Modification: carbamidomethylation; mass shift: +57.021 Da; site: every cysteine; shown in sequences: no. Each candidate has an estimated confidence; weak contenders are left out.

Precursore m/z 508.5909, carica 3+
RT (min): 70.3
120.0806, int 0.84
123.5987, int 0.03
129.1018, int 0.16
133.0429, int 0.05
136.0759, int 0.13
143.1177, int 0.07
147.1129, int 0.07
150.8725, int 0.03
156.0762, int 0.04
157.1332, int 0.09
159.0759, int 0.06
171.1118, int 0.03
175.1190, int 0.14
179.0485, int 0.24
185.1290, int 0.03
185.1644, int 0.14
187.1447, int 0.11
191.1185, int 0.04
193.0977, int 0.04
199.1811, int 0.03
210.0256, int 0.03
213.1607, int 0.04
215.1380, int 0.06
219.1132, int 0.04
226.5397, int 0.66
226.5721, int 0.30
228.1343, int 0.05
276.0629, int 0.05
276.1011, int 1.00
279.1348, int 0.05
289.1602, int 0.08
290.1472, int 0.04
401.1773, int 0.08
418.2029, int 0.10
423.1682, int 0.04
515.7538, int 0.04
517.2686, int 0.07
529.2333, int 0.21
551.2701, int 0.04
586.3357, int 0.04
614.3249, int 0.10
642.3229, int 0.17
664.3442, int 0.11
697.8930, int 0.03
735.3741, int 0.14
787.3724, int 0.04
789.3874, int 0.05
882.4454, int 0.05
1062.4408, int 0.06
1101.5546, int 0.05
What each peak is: imm(F) = 120.0806 | y1 = 175.1190 | y2 = 290.1472 | b3 = 401.1773 | y3 = 418.2029 | y4 = 517.2686 | b4 = 529.2333 | a5 = 614.3249 | b5 = 642.3229 | y5 = 664.3442 | y6 = 735.3741 | b6 = 789.3874 | y7 = 882.4454
Top hit: REDQLFAFVQDR
Certainty: 0.99
Alternatives: -
PTMs: none
Elemental formula: C67H102N20O21
Monoisotopic mass: 1522.7528 Da
Mass error: -1.3 ppm
Matched intensity: 34%
Protein match: ABC transporter permease (CBS1_08480, A0AAE5XBM2)
Measured neutral mass: 1522.751 Da
Order taken from the database: R1-D3

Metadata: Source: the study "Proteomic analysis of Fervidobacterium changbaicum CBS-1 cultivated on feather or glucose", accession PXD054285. The sample was prepared from Fervidobacterium changbaicum. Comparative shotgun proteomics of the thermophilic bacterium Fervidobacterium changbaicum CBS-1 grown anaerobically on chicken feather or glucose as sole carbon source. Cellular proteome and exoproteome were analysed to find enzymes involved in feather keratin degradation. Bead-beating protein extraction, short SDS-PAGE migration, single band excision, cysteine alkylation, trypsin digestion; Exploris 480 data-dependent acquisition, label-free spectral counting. The sample: strain: CBS-1; genome: CP026721. Cleaved with trypsin. MS instrument: Orbitrap Exploris 480.